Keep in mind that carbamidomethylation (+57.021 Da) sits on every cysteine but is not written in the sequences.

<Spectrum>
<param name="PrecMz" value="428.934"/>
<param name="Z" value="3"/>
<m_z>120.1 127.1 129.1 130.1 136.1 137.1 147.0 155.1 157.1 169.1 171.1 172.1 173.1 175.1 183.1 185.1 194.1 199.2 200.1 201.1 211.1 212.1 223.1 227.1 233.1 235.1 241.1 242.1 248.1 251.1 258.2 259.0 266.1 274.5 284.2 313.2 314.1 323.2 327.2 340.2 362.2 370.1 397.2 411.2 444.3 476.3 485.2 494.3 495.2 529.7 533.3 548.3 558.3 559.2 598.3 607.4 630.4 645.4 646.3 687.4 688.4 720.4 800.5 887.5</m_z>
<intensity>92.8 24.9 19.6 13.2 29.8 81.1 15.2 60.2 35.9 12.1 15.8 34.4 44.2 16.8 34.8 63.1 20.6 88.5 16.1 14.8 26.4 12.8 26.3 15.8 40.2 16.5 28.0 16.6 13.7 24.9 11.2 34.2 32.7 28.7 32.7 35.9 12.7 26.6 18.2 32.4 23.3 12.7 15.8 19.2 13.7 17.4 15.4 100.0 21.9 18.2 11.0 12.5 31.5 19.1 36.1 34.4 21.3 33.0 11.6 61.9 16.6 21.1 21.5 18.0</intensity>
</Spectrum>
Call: LIGNSLGK[Label:13C(6)15N(2)]PLEK[Label:13C(6)15N(2)] 99%
Modified residues: a heavy SILAC label on K8 and a heavy SILAC label on K12; Theoretical neutral mass: 1283.7784 Da; Backbone bonds with an ion: 8 of 11; Species: Homo sapiens; Measured neutral mass: 1283.780 Da
Marked peaks:
155.1,y1
397.2,y3
494.3,y4
630.4,y5
687.4,y6
800.5,y7
887.5,y8
444.3,y8 2+
529.7,y10 2+
227.1,b2
485.2,b5
598.3,b6
137.1,y1-H2O
199.2,a2
284.2,y2 or b3
495.2,y4 M+1
688.4,y6 M+1

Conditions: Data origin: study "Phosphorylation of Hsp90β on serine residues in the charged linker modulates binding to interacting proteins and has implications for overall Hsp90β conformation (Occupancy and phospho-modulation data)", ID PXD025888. The origin of the sample is Homo sapiens. Source instrument: Orbitrap Fusion. Expect fragment mass errors of up to 0.5 m/z.